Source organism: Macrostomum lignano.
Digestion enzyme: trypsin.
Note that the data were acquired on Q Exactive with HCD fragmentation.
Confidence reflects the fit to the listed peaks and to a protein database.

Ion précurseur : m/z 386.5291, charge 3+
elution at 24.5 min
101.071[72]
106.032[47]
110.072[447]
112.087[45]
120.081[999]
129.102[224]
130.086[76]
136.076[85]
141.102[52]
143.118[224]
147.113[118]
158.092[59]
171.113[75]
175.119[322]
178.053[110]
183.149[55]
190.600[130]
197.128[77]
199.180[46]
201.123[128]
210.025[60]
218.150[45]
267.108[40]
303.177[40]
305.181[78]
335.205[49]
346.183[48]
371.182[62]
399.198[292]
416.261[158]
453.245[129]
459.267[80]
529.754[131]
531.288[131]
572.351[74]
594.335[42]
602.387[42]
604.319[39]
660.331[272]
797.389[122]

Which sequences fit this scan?
1. VGGFHEDLQR [high]

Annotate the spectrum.
101.071 is imm Q, 110.072 is imm H, 112.087 is imm R-17, 120.081 is imm F, 129.102 is a(2), 158.092 is y(1)-17, 175.119 is y(1), 267.108 is int HE, 303.177 is y(2), 399.198 is y(6)^2+, 416.261 is y(3), 529.754 is y(9)^2+, 531.288 is y(4), 660.331 is y(5), 797.389 is y(6)

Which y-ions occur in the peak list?
y1, y2, y3, y4, y5, y6 and y9.

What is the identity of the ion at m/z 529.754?
The peak at m/z 529.754 is the ion y(9)^2+, which here means the last 9 residues (GGFHEDLQR), charge 2+.

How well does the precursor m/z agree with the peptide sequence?
The calculated value is m/z 386.5281, and the resulting error is +2.5 ppm.

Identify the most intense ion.
That peak, m/z 120.081, is imm F: the immonium ion of phenylalanine.